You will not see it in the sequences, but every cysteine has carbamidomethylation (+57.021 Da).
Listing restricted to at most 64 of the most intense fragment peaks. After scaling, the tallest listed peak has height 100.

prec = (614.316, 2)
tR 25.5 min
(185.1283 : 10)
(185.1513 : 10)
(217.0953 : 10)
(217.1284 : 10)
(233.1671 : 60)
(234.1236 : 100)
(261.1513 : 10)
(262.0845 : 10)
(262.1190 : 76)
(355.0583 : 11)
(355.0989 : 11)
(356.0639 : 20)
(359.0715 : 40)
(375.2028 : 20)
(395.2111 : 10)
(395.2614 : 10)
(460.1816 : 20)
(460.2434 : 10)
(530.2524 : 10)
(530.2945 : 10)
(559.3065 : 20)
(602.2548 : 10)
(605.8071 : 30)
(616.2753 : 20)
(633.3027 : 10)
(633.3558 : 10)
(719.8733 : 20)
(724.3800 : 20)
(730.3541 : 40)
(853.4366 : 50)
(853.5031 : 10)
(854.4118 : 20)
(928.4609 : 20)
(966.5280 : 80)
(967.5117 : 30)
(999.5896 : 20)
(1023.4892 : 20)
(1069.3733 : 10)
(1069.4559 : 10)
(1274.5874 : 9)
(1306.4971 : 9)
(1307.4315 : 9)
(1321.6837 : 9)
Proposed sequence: NFLEFETVTK (confidence 90%)
Calculated monoisotopic mass: 1226.6183 Da | Backbone bonds with an ion: 3 of 9 | Measured neutral mass: 1226.617 Da | Residues whose order the peaks leave open: N1-F2, F5-K10
Fragment assignments: a_2 at 234.12, b_2 at 262.12, b_3 at 375.20, y_5-H2O at 559.31, parent-NH3++ at 605.81, b_5-H2O at 633.30, y_6 at 724.38, y_7 at 853.44, y_8 at 966.53

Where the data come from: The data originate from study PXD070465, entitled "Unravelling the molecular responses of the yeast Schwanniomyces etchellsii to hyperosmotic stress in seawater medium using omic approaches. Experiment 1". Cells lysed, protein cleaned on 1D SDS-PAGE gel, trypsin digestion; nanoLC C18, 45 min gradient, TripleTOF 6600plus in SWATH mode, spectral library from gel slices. Experimental condition: organism: Schwanniomyces etchellsii; strain: CECT 11406; material: yeast cells. The proteins had been digested by trypsin. Mass spectrometer: TripleTOF 6600+.